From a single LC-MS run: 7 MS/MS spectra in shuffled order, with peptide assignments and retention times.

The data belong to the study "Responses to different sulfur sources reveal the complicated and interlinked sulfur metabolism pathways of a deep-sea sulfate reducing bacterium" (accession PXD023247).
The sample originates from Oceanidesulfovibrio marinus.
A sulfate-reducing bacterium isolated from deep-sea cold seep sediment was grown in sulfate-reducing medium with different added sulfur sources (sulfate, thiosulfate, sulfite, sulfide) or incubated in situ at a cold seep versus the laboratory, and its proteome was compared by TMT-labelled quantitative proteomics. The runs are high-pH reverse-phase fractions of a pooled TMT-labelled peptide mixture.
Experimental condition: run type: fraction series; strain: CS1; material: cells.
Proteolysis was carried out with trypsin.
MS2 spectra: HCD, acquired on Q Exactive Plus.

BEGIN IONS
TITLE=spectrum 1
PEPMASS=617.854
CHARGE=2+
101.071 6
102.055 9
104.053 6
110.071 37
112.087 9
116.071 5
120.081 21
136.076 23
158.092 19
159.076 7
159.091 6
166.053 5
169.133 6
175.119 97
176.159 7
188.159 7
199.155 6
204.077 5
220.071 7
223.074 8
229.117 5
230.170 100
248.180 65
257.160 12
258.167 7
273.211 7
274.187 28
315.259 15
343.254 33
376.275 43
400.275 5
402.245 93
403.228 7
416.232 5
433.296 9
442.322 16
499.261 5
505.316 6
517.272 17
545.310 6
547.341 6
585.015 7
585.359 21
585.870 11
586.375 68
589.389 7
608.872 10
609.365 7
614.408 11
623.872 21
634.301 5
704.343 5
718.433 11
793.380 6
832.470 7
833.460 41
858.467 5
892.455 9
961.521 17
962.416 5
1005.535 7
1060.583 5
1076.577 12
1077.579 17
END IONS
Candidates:
- [TMT6plex]-LVFEN[Deamidated]GAVR (very high, 99%)
Ion assignments:
ion	m/z
tag ion	230.170
y1	175.119
y4	402.245
b5	833.460
b1	343.254
y2	274.187
imm(F)	120.081
y1-NH3	158.092
b7	961.521
y5	517.272
b2	442.322
a1	315.259
y2-NH3	257.160
b4	718.433
imm(E)	102.055
imm(R-NH3)	112.087
y8	892.455
b3	589.389
y7	793.380
b8	1060.583
Recorded at 36.1 min

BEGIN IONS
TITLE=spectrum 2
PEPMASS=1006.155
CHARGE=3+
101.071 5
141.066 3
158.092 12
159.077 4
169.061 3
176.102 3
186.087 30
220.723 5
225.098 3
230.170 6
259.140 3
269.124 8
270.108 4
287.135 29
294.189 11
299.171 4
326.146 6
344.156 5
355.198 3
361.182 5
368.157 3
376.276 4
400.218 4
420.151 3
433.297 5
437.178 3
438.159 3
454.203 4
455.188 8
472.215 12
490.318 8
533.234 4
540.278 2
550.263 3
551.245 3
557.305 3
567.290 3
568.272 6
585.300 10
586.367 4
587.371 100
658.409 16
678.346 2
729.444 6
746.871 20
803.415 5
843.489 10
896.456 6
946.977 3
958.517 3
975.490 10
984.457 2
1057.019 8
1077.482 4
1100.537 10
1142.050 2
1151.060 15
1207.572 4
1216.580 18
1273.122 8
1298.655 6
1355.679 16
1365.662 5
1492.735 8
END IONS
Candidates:
- NATGQIMTSYGTWIHGPNEDNAAPGGK[TMT6plex] (very high, 99%)
Ion assignments:
ion	m/z
y4	587.371
b2	186.087
b3	287.135
y13++	746.871
y21++	1216.580
y12	1355.679
y5	658.409
y20++	1151.060
b5	472.215
a2	158.092
y4++	294.189
y7	843.489
b6	585.300
y17++	975.490
y19++	1100.537
y13	1492.735
y22++	1273.122
y18++	1057.019
b5-NH3	455.188
y3	490.318
b3-H2O	269.124
y11	1298.655
b6-NH3	568.272
tag ion	230.170
b4-H2O	326.146
y6	729.444
y15++	896.456
y14++	803.415
imm(Q)	101.071
y24++	1365.662
b4	344.156
y2	433.297
GQI internal	299.171
b5-H2O	454.203
TG internal	159.077
b3-NH3	270.108
y21-H2O++	1207.572
TGQI internal	400.218
y1	376.276
y16++	946.977
y8	958.517
a6	557.305
b2-NH3	169.061
TG-H2O internal	141.066
a3	259.140
b6-H2O	567.290
y12++	678.346
y20-H2O++	1142.050
Recorded at 36.9 min

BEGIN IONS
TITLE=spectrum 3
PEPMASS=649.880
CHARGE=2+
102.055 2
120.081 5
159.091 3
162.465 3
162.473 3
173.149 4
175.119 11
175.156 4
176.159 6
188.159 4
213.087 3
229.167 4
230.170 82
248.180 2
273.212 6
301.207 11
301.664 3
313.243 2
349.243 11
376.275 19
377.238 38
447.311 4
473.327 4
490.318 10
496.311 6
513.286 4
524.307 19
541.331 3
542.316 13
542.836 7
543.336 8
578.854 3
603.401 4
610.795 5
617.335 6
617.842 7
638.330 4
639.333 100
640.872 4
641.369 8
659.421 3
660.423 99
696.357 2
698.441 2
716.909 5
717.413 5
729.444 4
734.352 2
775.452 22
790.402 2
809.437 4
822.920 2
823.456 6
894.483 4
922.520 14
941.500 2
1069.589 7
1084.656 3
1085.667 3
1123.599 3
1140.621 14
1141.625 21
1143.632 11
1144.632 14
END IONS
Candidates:
- [TMT6plex]-FFN[Deamidated]GLNK[TMT6plex] (very high, 99%)
Ion assignments:
ion	m/z
b3	639.333
y4	660.423
tag ion	230.170
b1	377.238
y5	775.452
y1	376.275
b2	524.307
y6	922.520
a1	349.243
y2	490.318
precursor-NH3++	641.369
a2	496.311
imm(F)	120.081
precursor-H2O++	640.872
y3	603.401
b5	809.437
b4	696.357
Recorded at 41.6 min

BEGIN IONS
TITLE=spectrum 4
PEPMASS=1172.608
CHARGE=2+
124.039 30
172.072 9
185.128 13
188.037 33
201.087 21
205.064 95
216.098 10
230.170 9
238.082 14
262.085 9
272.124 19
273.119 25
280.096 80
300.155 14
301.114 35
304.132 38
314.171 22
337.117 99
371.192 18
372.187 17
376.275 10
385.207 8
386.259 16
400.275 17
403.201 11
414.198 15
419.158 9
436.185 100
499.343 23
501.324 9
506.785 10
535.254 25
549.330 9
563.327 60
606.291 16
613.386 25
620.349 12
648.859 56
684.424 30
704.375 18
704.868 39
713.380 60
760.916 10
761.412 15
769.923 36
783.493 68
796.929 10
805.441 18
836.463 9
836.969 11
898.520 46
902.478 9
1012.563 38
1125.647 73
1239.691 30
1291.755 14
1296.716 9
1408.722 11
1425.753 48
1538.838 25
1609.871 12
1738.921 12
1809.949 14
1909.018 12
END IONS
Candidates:
- [TMT6plex]-GVLNAVDNINGEIAEAVVGM[Oxidation]N (very high, 99%)
Ion assignments:
ion	m/z
y4	436.185
y3	337.117
GM[Oxidation] internal	205.064
y2	280.096
b9	1125.647
b6	783.493
b12	1425.753
b7	898.520
b8	1012.563
VGM[Oxidation] internal	304.132
NGE internal	301.114
b10	1239.691
b5	684.424
b13	1538.838
b4	613.386
y5	535.254
y3-CH4SO	273.119
b3	499.343
EIA internal	314.171
AE internal	201.087
AEA internal	272.124
GEIA internal	371.192
y4-CH4SO	372.187
y6	606.291
b2	386.259
INGE internal	414.198
b16	1809.949
GEI internal	300.155
IA internal	185.128
b15	1738.921
b17	1909.018
b14	1609.871
b12-NH3	1408.722
VVGM[Oxidation] internal	403.201
y2-CH4SO	216.098
y2-H2O	262.085
y4-NH3	419.158
b11	1296.716
tag ion	230.170
NG internal	172.072
IAEA internal	385.207
Recorded at 56.3 min

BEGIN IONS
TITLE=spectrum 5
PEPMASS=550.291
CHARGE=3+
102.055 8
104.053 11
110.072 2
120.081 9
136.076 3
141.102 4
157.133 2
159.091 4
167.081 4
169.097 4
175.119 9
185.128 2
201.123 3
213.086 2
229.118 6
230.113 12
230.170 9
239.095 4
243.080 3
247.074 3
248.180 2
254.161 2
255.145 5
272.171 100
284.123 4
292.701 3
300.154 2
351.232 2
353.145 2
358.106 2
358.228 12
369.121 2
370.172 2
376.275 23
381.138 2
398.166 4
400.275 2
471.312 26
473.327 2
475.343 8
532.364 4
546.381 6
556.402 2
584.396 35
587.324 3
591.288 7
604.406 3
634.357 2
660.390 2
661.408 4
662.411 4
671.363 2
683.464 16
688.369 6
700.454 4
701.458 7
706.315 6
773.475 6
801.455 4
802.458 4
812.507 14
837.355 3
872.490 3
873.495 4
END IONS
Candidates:
- [TMT6plex]-QLLVEMDGFDPR (very high, 99%)
Ion assignments:
ion	m/z
y2	272.171
b3	584.396
b2	471.312
b4	683.464
b5	812.507
b1	358.228
imm(M)	104.053
y1	175.119
imm(F)	120.081
tag ion	230.170
imm(E)	102.055
y5	591.288
VE internal	229.118
y6	706.315
y2-NH3	255.145
y7	837.355
MD internal	247.074
VE-CO internal	201.123
DP internal	213.086
a3	556.402
y3-NH3	370.172
y2-H2O	254.161
Recorded at 47.8 min

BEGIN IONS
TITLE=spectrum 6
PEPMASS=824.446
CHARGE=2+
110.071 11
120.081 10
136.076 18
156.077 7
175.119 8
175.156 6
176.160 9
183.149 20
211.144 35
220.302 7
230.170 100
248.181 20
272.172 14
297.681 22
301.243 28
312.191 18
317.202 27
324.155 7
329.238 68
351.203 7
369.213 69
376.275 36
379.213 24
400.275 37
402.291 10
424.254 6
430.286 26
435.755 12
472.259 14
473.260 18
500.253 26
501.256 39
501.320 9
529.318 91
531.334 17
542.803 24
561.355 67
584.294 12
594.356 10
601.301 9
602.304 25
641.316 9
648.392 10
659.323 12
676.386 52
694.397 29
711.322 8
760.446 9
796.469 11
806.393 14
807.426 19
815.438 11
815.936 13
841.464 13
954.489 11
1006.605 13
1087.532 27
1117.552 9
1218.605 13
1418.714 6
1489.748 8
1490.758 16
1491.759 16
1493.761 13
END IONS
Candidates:
- [TMT6plex]-SITYFMDGQK[TMT6plex] (very high, 99%)
Ion assignments:
ion	m/z
tag ion	230.170
y3	561.355
y4	676.386
y1	376.275
b4	694.397
b1	317.202
b7	1087.532
b2	430.286
y5	807.426
imm(Y)	136.076
b3	531.334
b5	841.464
precursor-NH3++	815.936
y8	1218.605
y6	954.489
precursor-H2O++	815.438
imm(F)	120.081
a2	402.291
y7	1117.552
Recorded at 41.9 min

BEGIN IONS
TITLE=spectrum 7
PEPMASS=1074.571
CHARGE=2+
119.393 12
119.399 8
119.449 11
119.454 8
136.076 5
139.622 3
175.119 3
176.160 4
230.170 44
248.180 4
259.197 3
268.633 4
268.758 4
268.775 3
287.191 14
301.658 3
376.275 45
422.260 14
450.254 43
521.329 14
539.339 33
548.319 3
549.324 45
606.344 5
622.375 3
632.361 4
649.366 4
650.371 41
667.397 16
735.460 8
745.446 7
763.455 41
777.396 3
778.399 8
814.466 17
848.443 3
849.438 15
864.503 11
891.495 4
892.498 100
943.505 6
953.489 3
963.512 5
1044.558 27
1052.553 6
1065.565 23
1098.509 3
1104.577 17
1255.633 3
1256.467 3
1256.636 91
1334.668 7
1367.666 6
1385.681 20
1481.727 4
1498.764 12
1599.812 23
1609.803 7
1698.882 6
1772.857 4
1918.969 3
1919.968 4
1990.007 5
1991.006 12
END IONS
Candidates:
- [TMT6plex]-GYVTLEPDTEFQYK[TMT6plex] (very high, 99%)
Ion assignments:
ion	m/z
b6	892.498
y8	1256.636
y1	376.275
b3	549.324
tag ion	230.170
b2	450.254
b4	650.371
b5	763.455
y2	539.339
y6	1044.558
precursor-H2O++	1065.565
y11	1599.812
y9	1385.681
b8	1104.577
y4	814.466
y3	667.397
a2	422.260
a3	521.329
b1	287.191
y10	1498.764
a6	864.503
a5	735.460
b10	1334.668
b12	1609.803
b5-H2O	745.446
y9-H2O	1367.666
y12	1698.882
y5	943.505
imm(Y)	136.076
b11	1481.727
b4-H2O	632.361
b13	1772.857
a4	622.375
a1	259.197
Recorded at 43.6 min